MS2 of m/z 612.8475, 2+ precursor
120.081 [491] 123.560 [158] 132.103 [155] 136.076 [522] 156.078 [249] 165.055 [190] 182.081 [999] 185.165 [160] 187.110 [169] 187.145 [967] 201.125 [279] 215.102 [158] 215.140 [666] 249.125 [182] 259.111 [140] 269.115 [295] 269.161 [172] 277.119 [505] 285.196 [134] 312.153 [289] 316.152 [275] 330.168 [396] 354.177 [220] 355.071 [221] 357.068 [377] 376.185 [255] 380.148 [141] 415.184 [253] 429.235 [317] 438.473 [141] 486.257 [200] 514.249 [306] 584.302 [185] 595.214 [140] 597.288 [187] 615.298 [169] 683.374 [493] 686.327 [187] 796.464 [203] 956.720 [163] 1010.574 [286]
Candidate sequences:
1) LTDVIVSEVLH: 99%
Modified residues: none
Theoretical neutral mass: 1223.6762 Da
Error: +3.5 ppm
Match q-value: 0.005
Neutral mass: 1223.680 Da
Order not fixed by the main ion series: L1-T2, S7-V9
Fragment annotation: [(156.08, "y1"), (187.15, "a2"), (215.14, "b2"), (269.16, "y2"), (312.15, "b3-H2O"), (316.15, "internal TDV"), (330.17, "b3"), (429.24, "b4"), (584.30, "y5"), (683.37, "y6"), (796.46, "y7")]

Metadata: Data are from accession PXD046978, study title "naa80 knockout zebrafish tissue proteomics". This one is from Danio rerio. The digest was prepared with trypsin. How were the spectra acquired? On Orbitrap Exploris 480, using HCD.